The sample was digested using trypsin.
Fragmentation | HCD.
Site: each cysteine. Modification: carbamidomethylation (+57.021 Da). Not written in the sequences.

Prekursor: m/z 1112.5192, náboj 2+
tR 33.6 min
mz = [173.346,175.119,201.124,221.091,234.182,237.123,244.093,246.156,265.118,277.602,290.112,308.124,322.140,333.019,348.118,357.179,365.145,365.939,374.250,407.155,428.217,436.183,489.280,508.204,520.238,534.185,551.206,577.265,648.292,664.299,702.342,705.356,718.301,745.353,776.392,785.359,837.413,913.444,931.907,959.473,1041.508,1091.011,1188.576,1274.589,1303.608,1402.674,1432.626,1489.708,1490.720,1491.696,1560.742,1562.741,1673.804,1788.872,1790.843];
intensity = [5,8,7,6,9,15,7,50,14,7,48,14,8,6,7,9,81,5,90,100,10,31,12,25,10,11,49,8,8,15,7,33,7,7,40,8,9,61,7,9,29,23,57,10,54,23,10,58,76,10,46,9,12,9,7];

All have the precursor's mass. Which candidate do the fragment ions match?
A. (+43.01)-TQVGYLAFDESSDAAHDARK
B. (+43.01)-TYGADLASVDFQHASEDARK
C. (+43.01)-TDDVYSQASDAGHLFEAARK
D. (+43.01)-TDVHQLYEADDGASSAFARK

B, sequence (+43.01)-TYGADLASVDFQHASEDARK. Matched b and y ions stand at 4 for A, 20 for B, 1 for C and 1 for D.

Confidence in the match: secure, 99%
Peak labels: int YG = 221.091, int GAD = 244.093, b2-18 = 290.112, b2 = 308.124, int GADL = 357.179, b3 = 365.145, y3 = 374.250, int YGAD = 407.155, b4 = 436.183, y4 = 489.280, b5 = 551.206, b6 = 664.299, y6 = 705.356, y13^2 = 745.353, y7 = 776.392, y15^2 = 837.413, y8 = 913.444, y9 = 1041.508, y10 = 1188.576, y11 = 1303.608, y12 = 1402.674, y13 = 1489.708, y13 M+1 = 1490.720, y14 = 1560.742, y15 = 1673.804, y16 = 1788.872